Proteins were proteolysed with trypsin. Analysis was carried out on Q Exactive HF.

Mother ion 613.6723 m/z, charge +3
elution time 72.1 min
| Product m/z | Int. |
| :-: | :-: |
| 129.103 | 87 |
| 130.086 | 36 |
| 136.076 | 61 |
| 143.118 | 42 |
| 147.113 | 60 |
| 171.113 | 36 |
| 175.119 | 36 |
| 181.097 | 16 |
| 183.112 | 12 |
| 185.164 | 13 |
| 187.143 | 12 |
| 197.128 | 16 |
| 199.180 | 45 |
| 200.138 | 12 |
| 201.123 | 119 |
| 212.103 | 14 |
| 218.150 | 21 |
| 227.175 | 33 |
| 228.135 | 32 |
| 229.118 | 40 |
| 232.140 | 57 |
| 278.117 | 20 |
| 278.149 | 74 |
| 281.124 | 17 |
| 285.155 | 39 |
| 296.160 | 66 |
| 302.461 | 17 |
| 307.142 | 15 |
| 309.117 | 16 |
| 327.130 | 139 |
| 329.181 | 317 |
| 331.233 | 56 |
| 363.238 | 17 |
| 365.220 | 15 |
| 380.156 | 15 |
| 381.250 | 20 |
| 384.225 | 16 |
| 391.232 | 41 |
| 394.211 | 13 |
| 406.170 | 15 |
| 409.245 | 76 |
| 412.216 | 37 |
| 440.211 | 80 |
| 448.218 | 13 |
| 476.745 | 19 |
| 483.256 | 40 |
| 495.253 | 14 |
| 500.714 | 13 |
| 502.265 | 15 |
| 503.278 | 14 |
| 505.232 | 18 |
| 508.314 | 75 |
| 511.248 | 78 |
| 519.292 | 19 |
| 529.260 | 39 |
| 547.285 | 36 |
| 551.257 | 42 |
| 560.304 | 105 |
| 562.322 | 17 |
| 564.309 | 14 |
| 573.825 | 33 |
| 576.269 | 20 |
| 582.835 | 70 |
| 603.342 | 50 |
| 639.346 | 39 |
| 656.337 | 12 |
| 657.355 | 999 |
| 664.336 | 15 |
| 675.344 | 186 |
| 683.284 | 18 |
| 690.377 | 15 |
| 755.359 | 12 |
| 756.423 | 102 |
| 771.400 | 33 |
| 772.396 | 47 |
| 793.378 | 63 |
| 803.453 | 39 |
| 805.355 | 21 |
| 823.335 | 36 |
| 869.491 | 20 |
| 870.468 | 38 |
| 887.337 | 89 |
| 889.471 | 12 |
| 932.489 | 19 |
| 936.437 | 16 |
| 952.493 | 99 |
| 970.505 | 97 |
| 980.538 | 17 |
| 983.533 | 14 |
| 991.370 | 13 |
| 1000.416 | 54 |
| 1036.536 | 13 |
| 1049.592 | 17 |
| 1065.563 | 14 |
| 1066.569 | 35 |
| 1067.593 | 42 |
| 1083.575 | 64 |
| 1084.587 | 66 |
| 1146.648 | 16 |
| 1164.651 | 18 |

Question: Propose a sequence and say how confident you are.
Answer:
* VGINYQPPTIVPGGDLAK (confidence 0.99)

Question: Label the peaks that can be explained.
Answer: a2 (129.103); y1-NH3 (130.086); imm Y (136.076); int(GI-CO) (143.118); y1 (147.113); int(GI) (171.113); int(VP) (197.128); y2-H2O (200.138); y2-NH3 (201.123); int(PGG) (212.103); y2 (218.150); int(IN) (228.135); int(DL) (229.118); int(PPT-H2O) (278.149); int(GIN) (285.155); int(PPT) (296.160); int(PGGD) (327.130); y7(2+) (329.181); y3 (331.233); b4 (384.225); int(NYQ) (406.170); int(PPTI) (409.245); int(PGGDL) (440.211); int(GINY) (448.218); y5 (503.278); int(PPTIV) (508.314); int(PGGDLA) (511.248); a5 (519.292); b5 (547.285); y6 (560.304); y12-H2O(2+) (573.825); y12(2+) (582.835); y7-H2O (639.346); y7 (657.355); b6 (675.344); y8 (756.423); b7 (772.396); y17(2+) (870.468); b9-H2O (952.493); b9 (970.505); y11-H2O (1049.592); b10-H2O (1065.563); y11 (1067.593); b10 (1083.575); b10+i (1084.587); y12-H2O (1146.648); y12 (1164.651)

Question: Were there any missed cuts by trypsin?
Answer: None.